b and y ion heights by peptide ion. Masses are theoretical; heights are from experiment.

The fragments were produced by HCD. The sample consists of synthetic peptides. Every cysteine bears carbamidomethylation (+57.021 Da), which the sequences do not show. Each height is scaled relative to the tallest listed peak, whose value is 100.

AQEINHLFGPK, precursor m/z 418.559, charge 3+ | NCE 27
* (147.113,11) y1
* (200.103,59) b2
* (244.166,24) y2
* (301.187,41) y3
* (329.146,6) b3
* (347.169,2) b6(2+)
* (349.703,23) y6(2+)
* (406.724,55) y7(2+)
* (448.255,55) y4
* (463.266,45) y8(2+)
* (527.788,100) y9(2+)
* (556.273,2) b5
* (561.340,45) y5
* (591.817,13) y10(2+)
* (693.331,4) b6
* (698.398,35) y6
* (812.441,52) y7
* (925.525,7) y8

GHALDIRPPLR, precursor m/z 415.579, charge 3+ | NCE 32
* (175.119,15) y1
* (195.088,34) b2
* (241.658,4) y4(2+)
* (266.125,11) b3
* (288.203,1) y2
* (319.708,2) y5(2+)
* (376.250,100) y6(2+)
* (379.209,2) b4
* (382.214,1) b7(2+)
* (385.256,2) y3
* (430.741,1) b8(2+)
* (433.764,2) y7(2+)
* (479.267,1) b9(2+)
* (482.309,26) y4
* (490.306,5) y8(2+)
* (494.236,7) b5
* (525.825,35) y9(2+)
* (535.809,1) b10(2+)
* (594.354,1) y10(2+)
* (607.320,1) b6
* (638.410,1) y5
* (866.521,1) y7

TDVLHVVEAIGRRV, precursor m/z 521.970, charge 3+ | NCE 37
* (118.086,6) y1
* (217.082,45) b2
* (274.187,2) y2
* (316.150,21) b3
* (336.219,9) y6(2+)
* (400.741,7) y7(2+)
* (450.275,46) y8(2+)
* (499.809,51) y9(2+)
* (566.293,3) b5
* (568.338,100) y10(2+)
* (624.880,70) y11(2+)
* (671.431,5) y6
* (674.415,27) y12(2+)
* (731.928,13) y13(2+)
* (800.474,5) y7
* (899.542,6) y8
* (998.611,4) y9

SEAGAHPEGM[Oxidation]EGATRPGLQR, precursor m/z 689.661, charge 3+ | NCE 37
* (175.119,43) y1
* (217.082,51) b2
* (285.672,7) y5(2+)
* (288.119,12) b3
* (303.178,3) y2
* (345.140,17) b4
* (363.722,5) y6(2+)
* (414.246,2) y7(2+)
* (416.178,13) b5
* (449.764,2) y8(2+)
* (473.283,3) y4
* (478.275,49) y9(2+)
* (542.797,11) y10(2+)
* (553.237,47) b6
* (570.336,57) y5
* (644.825,13) y12(2+)
* (709.346,12) y13(2+)
* (757.873,100) y14(2+)
* (826.402,12) y15(2+)
* (861.921,3) y16(2+)
* (890.431,4) y17(2+)
* (925.950,6) y18(2+)
* (955.543,5) y9

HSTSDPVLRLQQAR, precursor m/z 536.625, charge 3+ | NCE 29
* (175.119,4) y1
* (225.098,12) b2
* (502.273,1) y4
* (528.205,21) b5
* (540.835,100) y9(2+)
* (641.865,4) y11(2+)
* (681.860,1) b12(2+)
* (692.389,27) y12(2+)
* (717.378,4) b13(2+)
* (735.905,48) y13(2+)

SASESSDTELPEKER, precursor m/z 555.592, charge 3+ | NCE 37
* (159.076,35) b2
* (175.119,12) y1
* (246.108,6) b3
* (304.162,5) y2
* (329.680,15) y5(2+)
* (386.222,8) y6(2+)
* (432.257,12) y3
* (450.743,1) y7(2+)
* (501.267,7) y8(2+)
* (558.780,5) y9(2+)
* (561.299,7) y4
* (602.296,8) y10(2+)
* (645.812,17) y11(2+)
* (658.352,100) y5
* (710.334,3) y12(2+)
* (753.850,7) y13(2+)
* (771.436,30) y6
* (900.479,15) y7
* (1001.526,14) y8
* (1116.553,7) y9
* (1203.585,6) y10
* (1290.617,7) y11

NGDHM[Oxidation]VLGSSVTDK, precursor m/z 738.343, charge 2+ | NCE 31
* (147.113,61) y1
* (172.072,5) b2
* (262.140,62) y2
* (363.187,100) y3
* (424.158,44) b4
* (462.256,17) y4
* (549.288,10) y5
* (571.193,30) b5
* (595.298,40) y11(2+)
* (636.320,7) y6
* (652.811,18) y12(2+)
* (670.261,42) b6
* (693.341,86) y7
* (783.345,25) b7
* (806.425,56) y8
* (905.494,46) y9
* (927.399,7) b9
* (1052.529,20) y10

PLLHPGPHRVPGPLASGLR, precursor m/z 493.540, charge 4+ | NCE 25
* (175.119,3) y1
* (211.144,9) b2
* (216.632,1) y4(2+)
* (252.150,2) y5(2+)
* (279.674,1) b5(2+)
* (308.184,7) b6(2+)
* (324.228,3) b3
* (345.224,5) y3
* (357.219,4) y7(2+)
* (420.244,4) b12(3+)
* (420.583,3) y12(3+)
* (432.257,16) y4
* (434.256,1) y9(2+)
* (452.595,7) b13(3+)
* (452.933,12) y13(3+)
* (461.287,17) b4
* (471.941,3) y14(3+)
* (490.289,21) b14(3+)
* (503.291,23) b9(2+)
* (503.294,23) y5
* (504.292,100) y15(3+)
* (513.968,10) b15(3+)
* (542.979,1) b16(3+)
* (549.978,8) y16(3+)
* (552.825,1) b10(2+)
* (561.841,2) y11(2+)
* (587.673,24) y17(3+)
* (616.378,7) y6
* (625.367,30) y18(3+)
* (629.862,21) b12(2+)
* (630.370,18) y12(2+)
* (678.897,12) y13(2+)
* (707.407,5) y14(2+)
* (734.930,4) b14(2+)
* (755.934,21) y15(2+)
* (770.449,2) b15(2+)
* (770.452,2) y8